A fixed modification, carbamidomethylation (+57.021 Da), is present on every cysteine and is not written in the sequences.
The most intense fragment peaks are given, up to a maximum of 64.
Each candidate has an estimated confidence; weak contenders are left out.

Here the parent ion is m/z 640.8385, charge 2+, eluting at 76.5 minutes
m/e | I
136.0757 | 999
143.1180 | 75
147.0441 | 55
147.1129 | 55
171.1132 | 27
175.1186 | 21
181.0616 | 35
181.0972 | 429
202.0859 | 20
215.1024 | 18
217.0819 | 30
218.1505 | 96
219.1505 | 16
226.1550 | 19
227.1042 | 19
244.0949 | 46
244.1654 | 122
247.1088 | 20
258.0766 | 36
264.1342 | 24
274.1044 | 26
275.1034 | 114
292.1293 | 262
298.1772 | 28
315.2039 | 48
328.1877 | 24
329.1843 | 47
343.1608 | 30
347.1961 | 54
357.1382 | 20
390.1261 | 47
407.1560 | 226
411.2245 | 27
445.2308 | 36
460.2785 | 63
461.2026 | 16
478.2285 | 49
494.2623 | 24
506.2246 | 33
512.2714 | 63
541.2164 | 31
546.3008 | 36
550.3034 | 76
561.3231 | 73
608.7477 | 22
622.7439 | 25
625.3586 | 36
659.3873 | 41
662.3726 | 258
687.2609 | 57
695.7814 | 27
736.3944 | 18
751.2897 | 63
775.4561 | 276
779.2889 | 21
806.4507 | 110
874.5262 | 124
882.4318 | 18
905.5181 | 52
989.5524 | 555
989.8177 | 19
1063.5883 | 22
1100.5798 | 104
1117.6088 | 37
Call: YQDVITTLEAK 99%
Monoisotopic mass: 1279.6660 Da | Mass error: -2.8 ppm | Matched intensity: 68% | Cleavages seen: 10 of 10 | From protein: Large ribosomal subunit protein uL13 (RvY_09439-1, A0A1D1VBK2) | Residues: 150-160 | Protein's organism: Ramazzottius varieornatus | Residues whose order the peaks leave open: none
Assigned peaks: 136.0757 Imm-Y, 989.5524 y(9)+, 775.4561 y(7)+, 292.1293 b(2)+, 662.3726 y(6)+, 407.1560 b(3)+, 874.5262 y(8)+, 275.1034 b(2)-NH3+, 1100.5798 y(10)-NH3+, 218.1505 y(2)+, 550.3034 y(10)-H2O++, 561.3231 y(5)+, 460.2785 y(4)+, 147.1129 y(1)+, 347.1961 y(3)+, 478.2285 a(4)+, 390.1261 b(3)-NH3+, 329.1843 y(3)-H2O+, 244.0949 int. QD, 1117.6088 y(10)+, 445.2308 int. TTLE, 506.2246 b(4)+, 343.1608 int. QDV, 264.1342 a(2)+, 328.1877 int. DVI, 215.1024 int. DV

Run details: Species listed for the study: Ramazzottius varieornatus and Hypsibius exemplaris. Sample details: material: storage cells; treatment: starved 48 h. The peptides result from digestion with trypsin. Data were collected with HCD fragmentation on Orbitrap Exploris 480.